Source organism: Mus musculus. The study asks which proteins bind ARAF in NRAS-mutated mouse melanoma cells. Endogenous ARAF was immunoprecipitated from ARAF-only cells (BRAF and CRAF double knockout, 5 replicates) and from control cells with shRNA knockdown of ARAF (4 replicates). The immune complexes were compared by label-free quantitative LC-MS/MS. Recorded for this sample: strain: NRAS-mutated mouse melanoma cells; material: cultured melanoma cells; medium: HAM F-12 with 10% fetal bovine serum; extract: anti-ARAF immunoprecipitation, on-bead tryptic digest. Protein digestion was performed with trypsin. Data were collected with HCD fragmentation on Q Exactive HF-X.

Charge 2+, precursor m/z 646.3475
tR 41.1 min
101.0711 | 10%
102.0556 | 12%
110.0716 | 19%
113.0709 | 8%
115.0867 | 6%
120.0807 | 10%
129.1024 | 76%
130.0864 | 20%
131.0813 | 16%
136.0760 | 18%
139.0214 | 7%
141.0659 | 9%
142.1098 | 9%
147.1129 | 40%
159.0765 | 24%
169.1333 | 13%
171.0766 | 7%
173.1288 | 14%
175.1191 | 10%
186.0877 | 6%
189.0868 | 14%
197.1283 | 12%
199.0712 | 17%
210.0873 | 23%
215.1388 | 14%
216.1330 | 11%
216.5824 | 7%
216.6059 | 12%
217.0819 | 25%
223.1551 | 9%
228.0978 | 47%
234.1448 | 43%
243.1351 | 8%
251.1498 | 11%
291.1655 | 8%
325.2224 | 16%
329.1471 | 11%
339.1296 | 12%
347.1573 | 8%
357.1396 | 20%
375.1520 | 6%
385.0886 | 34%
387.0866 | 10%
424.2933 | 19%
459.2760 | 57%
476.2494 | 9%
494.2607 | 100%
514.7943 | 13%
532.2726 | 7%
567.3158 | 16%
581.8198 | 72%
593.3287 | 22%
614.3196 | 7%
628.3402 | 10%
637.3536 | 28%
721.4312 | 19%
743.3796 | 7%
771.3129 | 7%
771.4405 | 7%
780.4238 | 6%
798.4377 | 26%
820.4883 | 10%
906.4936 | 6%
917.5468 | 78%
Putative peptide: GTSEPVKVPYSK
P(correct): 0.99
Modifications: none
Calculated mass: 1290.6820 Da
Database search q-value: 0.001
Cleavage: one end was not made by the enzyme
Residues the ladder does not order: G1-T2, S3-E4, P9-Y10
Labelled peaks:
| m/z | ion |
|---|---|
| 494.26 | y4 |
| 917.55 | y8 |
| 129.10 | y1-H2O |
| 459.28 | y8 2+ |
| 228.10 | b3-H2O |
| 234.14 | y2 |
| 147.11 | y1 |
| 798.44 | b8 |
| 217.08 | int. SE |
| 159.08 | b2 |
| 593.33 | y5 |
| 357.14 | b4-H2O |
| 130.09 | y1-NH3 |
| 424.29 | int. PVKV |
| 721.43 | y6 |
| 136.08 | immonium Y |
| 199.07 | int. SE-H2O |
| 325.22 | int. PVK |
| 567.32 | y10 2+ |
| 131.08 | a2 |
| 189.09 | int. TS |
| 514.79 | y9-H2O 2+ |
| 169.13 | int. PV-CO |
| 102.06 | immonium E |
| 197.13 | int. PV |
| 216.13 | y2-H2O |
| 820.49 | y7 |
| 141.07 | b2-H2O |
| 476.25 | y4-H2O |
| 347.16 | a4 |
| 171.08 | int. TS-H2O |
| 780.42 | b8-H2O |
| 375.15 | b4 |